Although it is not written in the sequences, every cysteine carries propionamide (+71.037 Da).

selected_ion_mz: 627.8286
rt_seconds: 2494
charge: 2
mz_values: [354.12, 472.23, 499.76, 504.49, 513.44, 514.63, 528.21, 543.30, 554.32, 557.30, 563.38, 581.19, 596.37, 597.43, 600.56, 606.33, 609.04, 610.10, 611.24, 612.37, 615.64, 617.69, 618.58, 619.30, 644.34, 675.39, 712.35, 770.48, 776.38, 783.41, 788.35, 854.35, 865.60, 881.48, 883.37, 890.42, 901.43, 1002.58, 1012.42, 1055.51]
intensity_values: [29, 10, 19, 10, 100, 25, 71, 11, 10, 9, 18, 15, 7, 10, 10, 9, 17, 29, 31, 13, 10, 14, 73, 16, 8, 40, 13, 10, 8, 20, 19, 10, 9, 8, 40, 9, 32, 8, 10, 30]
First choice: GMVLAATGSITPH
ID confidence: 99%
Calculated monoisotopic mass: 1253.6438 Da; Explained intensity: 39%; Measured neutral mass: 1253.643 Da
Assigned peaks: 354.12 -> y(3), 472.23 -> b(5), 543.30 -> b(6), 554.32 -> y(5), 611.24 -> y(6), 612.37 -> y(6) 13C, 618.58 -> precursor-H2O^2, 644.34 -> b(7), 712.35 -> y(7), 783.41 -> y(8), 788.35 -> b(9), 854.35 -> y(9), 883.37 -> b(10)-H2O, 901.43 -> b(10), 1002.58 -> b(11)

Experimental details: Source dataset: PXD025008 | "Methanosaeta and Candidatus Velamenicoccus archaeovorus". Sample details: run type: fraction series; organism: Methanosaeta and Candidatus Velamenicoccus archaeovorus (enrichment culture); material: cells; medium: methanogenic medium with limonene as carbon source; fraction: gel slice 02. Protein digestion was performed with trypsin. Precursors were fragmented using CID; instrument: LTQ Orbitrap Velos. Fragment masses are of low resolution, good to about 0.5 m/z.